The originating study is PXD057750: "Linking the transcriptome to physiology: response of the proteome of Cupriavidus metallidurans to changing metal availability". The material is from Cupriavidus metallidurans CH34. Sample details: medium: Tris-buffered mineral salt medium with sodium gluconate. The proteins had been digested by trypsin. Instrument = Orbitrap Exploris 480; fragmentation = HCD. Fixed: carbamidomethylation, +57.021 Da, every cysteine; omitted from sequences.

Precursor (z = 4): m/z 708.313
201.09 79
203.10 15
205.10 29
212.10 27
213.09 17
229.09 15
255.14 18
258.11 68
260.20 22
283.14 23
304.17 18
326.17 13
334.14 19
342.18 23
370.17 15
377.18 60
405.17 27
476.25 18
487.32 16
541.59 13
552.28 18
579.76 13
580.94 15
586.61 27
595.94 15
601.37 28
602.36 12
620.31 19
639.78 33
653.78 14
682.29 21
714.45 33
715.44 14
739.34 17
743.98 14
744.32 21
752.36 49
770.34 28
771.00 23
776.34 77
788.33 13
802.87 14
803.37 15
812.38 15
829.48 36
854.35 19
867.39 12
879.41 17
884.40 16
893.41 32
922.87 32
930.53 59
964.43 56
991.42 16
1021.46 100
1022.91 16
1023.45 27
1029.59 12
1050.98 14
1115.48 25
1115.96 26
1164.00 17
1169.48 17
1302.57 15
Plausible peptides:
- AEGFVPGGASLHNCMSGHGPDAETFER (prob. 0.99)
Modifications: only the fixed ones; Formula: C119H176N36O41S2; Calculated mass: 2829.2235 Da; Share of listed intensity explained: 53%; Taxon: Cupriavidus metallidurans; Order not fixed by the main ion series: A1-E2, G7-A9, S10-L11, N13-M15, S16-G17, A22-E23, T24-F25, E26-R27
Peak annotations:
201.09 79 b2
203.10 15 ?
205.10 29 int(GF)
212.10 27 int(PGG)
213.09 17 int(PD)
229.09 15 ?
255.14 18 ?
258.11 68 b3
260.20 22 ?
283.14 23 int(PGGA)
304.17 18 y2
326.17 13 ?
334.14 19 int(EGF)
342.18 23 ?
370.17 15 int(PGGAS)
377.18 60 a4
405.17 27 b4
476.25 18 ?
487.32 16 ?
541.59 13 ?
552.28 18 y4
579.76 13 y10^2+
580.94 15 ?
586.61 27 ?
595.94 15 ?
601.37 28 ?
602.36 12 ?
620.31 19 ?
639.78 33 ?
653.78 14 ?
682.29 21 y18^3+
714.45 33 ?
715.44 14 ?
739.34 17 ?
743.98 14 y21^3+
744.32 21 y21^3+ M+1
752.36 49 y6
770.34 28 ?
771.00 23 ?
776.34 77 y22^3+
788.33 13 ?
802.87 14 ?
803.37 15 ?
812.38 15 ?
829.48 36 ?
854.35 19 y15^2+
867.39 12 y7
879.41 17 ?
884.40 16 ?
893.41 32 ?
922.87 32 y16^2+
930.53 59 ?
964.43 56 y8
991.42 16 ?
1021.46 100 y9
1022.91 16 ?
1023.45 27 ?
1029.59 12 ?
1050.98 14 ?
1115.48 25 y21^2+
1115.96 26 ?
1164.00 17 y22^2+
1169.48 17 ?
1302.57 15 y12